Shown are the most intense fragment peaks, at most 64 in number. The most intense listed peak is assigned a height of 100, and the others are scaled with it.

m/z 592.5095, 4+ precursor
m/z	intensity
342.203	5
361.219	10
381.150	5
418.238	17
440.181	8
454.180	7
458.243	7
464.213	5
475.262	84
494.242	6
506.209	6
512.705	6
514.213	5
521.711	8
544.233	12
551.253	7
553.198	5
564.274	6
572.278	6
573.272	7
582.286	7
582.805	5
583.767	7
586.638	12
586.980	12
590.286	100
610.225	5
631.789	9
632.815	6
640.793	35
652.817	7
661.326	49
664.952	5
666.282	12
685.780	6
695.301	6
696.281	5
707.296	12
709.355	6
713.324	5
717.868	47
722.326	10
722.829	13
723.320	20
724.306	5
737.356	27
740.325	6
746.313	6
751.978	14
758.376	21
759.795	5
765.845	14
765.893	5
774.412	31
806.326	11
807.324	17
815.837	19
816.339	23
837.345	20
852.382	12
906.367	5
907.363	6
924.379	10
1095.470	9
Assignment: LDQHGN(+0.98)GNSYGKDQDFDGGSVR
Confidence: 95%
Modifications: deamidation on N6 | Monoisotopic mass: 2366.0159 Da | Explained intensity: 61% | Cleavages seen: 14 of 21 | Residues whose order the peaks leave open: D2-H4, G7-N8, G11-K12, D13-Q14, S20-R22
Peaks accounted for:
y3	361.219
DQH internal	381.150
y4	418.238
b9-17^2	454.180
y5-17	458.243
YGKD internal	464.213
y5	475.262
b4	494.242
b10^2	544.233
b5	551.253
y6-18	572.278
y6-17	573.272
y6	590.286
y12-18^2	631.789
y12^2	640.793
b6	666.282
b13-17^2	685.780
y13-18^2	713.324
y13^2	722.326
y13^2 M+1	722.829
y7	737.356
y21^3	751.978
y14^2	765.845
b15-17^2	807.324
b15^2	815.837
b15^2 M+1	816.339
b8	837.345
y8	852.382
b9-18	906.367
b9-17	907.363
b9	924.379
y10	1095.470

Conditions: Sample: Flavobacterium sp. F52. Experimental condition: strain: DSM2064 (UW101); material: whole cells; medium: minimal A medium with xyloglucan. Cleavage enzyme: trypsin. Measured on Orbitrap Fusion.